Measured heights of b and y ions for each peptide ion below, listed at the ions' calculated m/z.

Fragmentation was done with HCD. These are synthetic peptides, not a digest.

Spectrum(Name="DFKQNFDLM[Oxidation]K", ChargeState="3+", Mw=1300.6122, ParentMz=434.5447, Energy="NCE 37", mz=[147.113, 204.120, 263.103, 294.148, 335.167, 391.198, 407.232, 456.218, 519.256, 520.266, 522.259, 633.299, 669.328, 780.367, 783.371, 895.394, 911.429], i=[589, 29, 257, 999, 22, 121, 653, 138, 339, 111, 611, 270, 91, 14, 40, 31, 13], label=["y1", "y3++", "b2", "y2", "y5++", "b3", "y3", "y7++", "b4", "y8++", "y4", "b5", "y5", "b6", "y6", "b7", "y7"])

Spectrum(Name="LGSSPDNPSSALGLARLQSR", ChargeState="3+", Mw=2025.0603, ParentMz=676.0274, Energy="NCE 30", mz=[171.113, 175.119, 258.145, 345.177, 507.314, 542.833, 557.257, 586.349, 629.865, 671.299, 678.391, 735.413, 792.926, 841.453, 884.969, 928.485, 956.995], i=[116, 17, 59, 36, 11, 9, 16, 39, 55, 10, 628, 337, 144, 999, 132, 127, 209], label=["b2", "y1", "b3", "b4", "y9++", "y10++", "b6", "y11++", "y12++", "b7", "y13++", "y14++", "y15++", "y16++", "y17++", "y18++", "y19++"])

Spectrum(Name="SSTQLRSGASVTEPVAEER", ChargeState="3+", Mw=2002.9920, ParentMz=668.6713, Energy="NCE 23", mz=[302.158, 304.162, 350.685, 404.178, 415.206, 433.204, 444.730, 465.730, 488.246, 504.241, 515.264, 517.262, 537.781, 558.780, 588.304, 594.299, 603.310, 652.826, 673.363, 700.362, 701.352, 744.376, 750.886, 760.395, 786.405, 800.918, 817.416, 829.405, 850.926, 864.947, 888.453, 915.471, 930.453, 975.485, 1029.521, 1074.554, 1116.553, 1175.601, 1304.644], i=[4, 25, 456, 13, 28, 23, 24, 74, 69, 65, 36, 13, 111, 11, 154, 22, 47, 210, 30, 999, 300, 26, 17, 6, 7, 36, 6, 182, 4, 33, 54, 47, 336, 87, 22, 135, 13, 46, 114], label=["y5++", "y2", "y6++", "b4", "y7++", "y3", "b9++", "y8++", "b10++", "y4", "y9++", "b5", "b11++", "y10++", "b12++", "y11++", "y5", "b13++", "b6", "y6", "b14++", "y14++", "b15++", "b7", "b16++", "y15++", "b8", "y7", "b17++", "y16++", "b9", "y17++", "y8", "b10", "y9", "b11", "y10", "b12", "b13"])

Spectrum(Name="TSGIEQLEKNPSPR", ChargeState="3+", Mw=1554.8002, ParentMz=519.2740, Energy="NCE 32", mz=[175.119, 189.087, 228.632, 246.108, 272.172, 285.653, 349.701, 359.204, 414.222, 456.257, 470.764, 488.235, 534.793, 570.299, 599.309, 599.315, 616.294, 655.857, 684.367, 698.394, 727.884, 729.378, 827.437, 858.420, 940.521, 1068.580, 1197.611, 1197.622], i=[24, 237, 59, 62, 60, 6, 48, 55, 13, 432, 44, 7, 100, 251, 321, 321, 7, 155, 999, 151, 501, 9, 204, 10, 122, 52, 40, 40], label=["y1", "b2", "y4++", "b3", "y2", "y5++", "y6++", "y3", "y7++", "y4", "y8++", "b5", "y9++", "y5", "b11++", "y10++", "b6", "y11++", "y12++", "y6", "y13++", "b7", "y7", "b8", "y8", "y9", "b11", "y10"])

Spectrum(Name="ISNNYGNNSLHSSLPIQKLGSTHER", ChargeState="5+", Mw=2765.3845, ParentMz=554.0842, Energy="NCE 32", mz=[175.119, 201.123, 221.114, 304.162, 315.166, 343.664, 400.206, 422.570, 429.209, 441.220, 464.254, 528.283, 542.268, 563.973, 584.825, 592.273, 601.667, 629.300, 630.678, 633.352, 668.692, 686.322, 689.894, 694.364, 694.813, 706.707, 725.714, 733.410, 751.355, 776.926, 780.068, 799.406, 818.082, 821.751, 845.455, 901.997, 927.501, 945.513, 1002.535, 1055.559, 1088.067, 1168.643, 1169.599, 1265.696], i=[186, 323, 31, 82, 35, 61, 129, 396, 86, 99, 287, 198, 90, 186, 96, 58, 47, 159, 85, 863, 170, 999, 45, 17, 24, 148, 629, 88, 21, 246, 220, 657, 81, 34, 224, 40, 250, 38, 18, 122, 23, 15, 19, 41], label=["y1", "b2", "y3++", "y2", "b3", "y6++", "y7++", "y11+++", "b4", "y3", "y8++", "y9++", "y4", "y15+++", "y10++", "b5", "y16+++", "y5", "y17+++", "y11++", "y18+++", "y6", "y12++", "b19+++", "b13++", "y19+++", "y20+++", "y13++", "b14++", "y14++", "y21+++", "y7", "y22+++", "b23+++", "y15++", "y16++", "y8", "y17++", "y18++", "y9", "y20++", "y10", "y21++", "y11"])

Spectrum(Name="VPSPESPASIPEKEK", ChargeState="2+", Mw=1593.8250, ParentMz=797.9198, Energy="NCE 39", mz=[147.113, 197.128, 276.155, 284.160, 404.250, 499.779, 533.293, 543.295, 597.288, 630.346, 656.343, 694.341, 699.859, 743.430, 765.378, 830.462, 901.499, 965.494, 998.552, 1085.584, 1214.626, 1311.679, 1398.711], i=[73, 192, 116, 120, 205, 22, 47, 35, 29, 999, 28, 12, 14, 76, 11, 89, 62, 12, 258, 163, 42, 64, 38], label=["y1", "b2", "y2", "b3", "y3", "y9++", "y4", "y10++", "b6", "y5", "y12++", "b7", "y13++", "y6", "b8", "y7", "y8", "b10", "y9", "y10", "y11", "y12", "y13"])

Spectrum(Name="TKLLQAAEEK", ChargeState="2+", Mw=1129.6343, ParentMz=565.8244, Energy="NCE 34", mz=[147.113, 230.150, 276.155, 343.234, 405.198, 456.318, 476.235, 515.301, 547.272, 584.377, 655.414, 675.331, 726.451, 788.415, 855.493, 901.499, 984.536], i=[224, 697, 222, 415, 123, 112, 211, 217, 392, 18, 24, 337, 19, 742, 59, 999, 26], label=["y1", "b2", "y2", "b3", "y3", "b4", "y4", "y9++", "y5", "b5", "b6", "y6", "b7", "y7", "b8", "y8", "b9"])

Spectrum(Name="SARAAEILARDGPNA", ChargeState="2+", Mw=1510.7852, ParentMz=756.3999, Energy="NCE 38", mz=[159.076, 204.098, 301.151, 315.178, 358.172, 457.252, 520.304, 577.817, 586.294, 606.328, 629.300, 677.365, 699.378, 700.337, 711.876, 712.884, 812.462, 813.421, 883.500, 926.505, 1055.548, 1126.585, 1197.622], i=[273, 66, 219, 394, 99, 87, 125, 999, 461, 98, 150, 118, 383, 237, 133, 571, 398, 399, 204, 370, 319, 325, 414], label=["b2", "y2", "y3", "b3", "y4", "b5", "b10++", "b11++", "b6", "b12++", "y6", "y13++", "b7", "y7", "b14++", "y14++", "b8", "y8", "b9", "y9", "y10", "y11", "y12"])

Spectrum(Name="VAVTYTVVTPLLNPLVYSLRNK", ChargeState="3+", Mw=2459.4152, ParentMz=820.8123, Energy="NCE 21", mz=[171.113, 270.181, 371.229, 534.292, 635.340, 734.408, 763.956, 780.436, 814.480, 833.477, 864.014, 913.549, 934.524, 964.072, 1045.604, 1096.128, 1145.662], i=[121, 143, 160, 126, 102, 108, 389, 32, 534, 56, 999, 347, 47, 690, 344, 295, 79], label=["b2", "b3", "b4", "b5", "b6", "b7", "y13++", "y6", "y14++", "b8", "y15++", "y16++", "b9", "y17++", "y18++", "y19++", "y20++"])

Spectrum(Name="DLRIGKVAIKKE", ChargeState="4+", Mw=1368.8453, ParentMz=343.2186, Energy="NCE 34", mz=[148.060, 193.113, 202.629, 229.118, 229.818, 259.171, 272.516, 276.155, 278.166, 291.524, 294.689, 329.218, 342.214, 344.224, 365.573, 381.252, 385.219, 391.748, 404.250, 408.271, 408.271, 418.947, 427.266, 436.782, 517.334, 547.856, 555.325, 588.372, 683.420, 687.440, 782.488, 853.525, 872.556], i=[392, 221, 25, 67, 11, 96, 12, 999, 14, 46, 430, 27, 43, 421, 6, 434, 465, 69, 671, 86, 86, 288, 104, 162, 221, 6, 51, 436, 86, 117, 8, 12, 6], label=["y1", "b3++", "y3++", "b2", "y6+++", "y4++", "y7+++", "y2", "b5++", "y8+++", "y5++", "y9+++", "b6++", "y6++", "b10+++", "y10+++", "b3", "b7++", "y3", "y7++", "b11+++", "y11+++", "b8++", "y8++", "y4", "b10++", "b5", "y5", "b6", "y6", "b7", "b8", "y8"])

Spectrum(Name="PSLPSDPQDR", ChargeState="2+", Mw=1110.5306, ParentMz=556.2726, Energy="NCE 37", mz=[175.119, 185.092, 290.146, 298.176, 359.162, 395.229, 407.688, 418.204, 464.230, 515.257, 597.288, 630.284, 717.316, 814.369, 927.453, 1014.485], i=[154, 303, 12, 30, 4, 4, 98, 6, 6, 999, 6, 28, 70, 395, 34, 72], label=["y1", "b2", "y2", "b3", "y6++", "b4", "y7++", "y3", "y8++", "y4", "b6", "y5", "y6", "y7", "y8", "y9"])

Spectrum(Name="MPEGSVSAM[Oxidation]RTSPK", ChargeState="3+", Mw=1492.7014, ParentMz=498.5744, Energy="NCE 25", mz=[147.113, 229.101, 244.166, 331.198, 358.143, 368.195, 403.713, 415.165, 432.245, 447.229, 496.763, 502.197, 540.279, 568.790, 582.263, 588.346, 601.265, 625.779, 633.311, 681.838, 735.382, 806.419, 893.451, 992.519, 1136.573], i=[7, 33, 29, 5, 38, 2, 5, 4, 3, 40, 14, 4, 25, 189, 3, 3, 2, 19, 322, 999, 4, 4, 12, 3, 4], label=["y1", "b2", "y2", "y3", "b3", "y6++", "y7++", "b4", "y4", "y8++", "y9++", "b5", "y10++", "y11++", "b11++", "y5", "b6", "b12++", "y12++", "y13++", "y6", "y7", "y8", "y9", "y11"])

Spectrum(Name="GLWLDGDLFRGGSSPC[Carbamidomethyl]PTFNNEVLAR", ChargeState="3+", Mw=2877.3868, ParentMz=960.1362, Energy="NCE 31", mz=[171.113, 175.119, 246.156, 294.179, 357.192, 359.240, 458.309, 470.276, 580.807, 587.351, 701.394, 709.348, 815.437, 931.452, 962.505, 1004.987, 1061.529, 1063.553, 1119.042, 1147.553, 1160.606, 1205.066, 1261.608, 1320.636, 1354.648, 1374.680, 1417.689, 1461.712], i=[244, 343, 93, 79, 562, 87, 146, 119, 329, 96, 135, 119, 368, 118, 279, 144, 310, 220, 82, 549, 999, 948, 592, 147, 132, 72, 173, 195], label=["b2", "y1", "y2", "y5++", "b3", "y3", "y4", "b4", "y10++", "y5", "y6", "y12++", "y7", "y17++", "y8", "y18++", "y19++", "y9", "y20++", "y21++", "y10", "y22++", "y23++", "y11", "y24++", "b13", "y12", "b14"])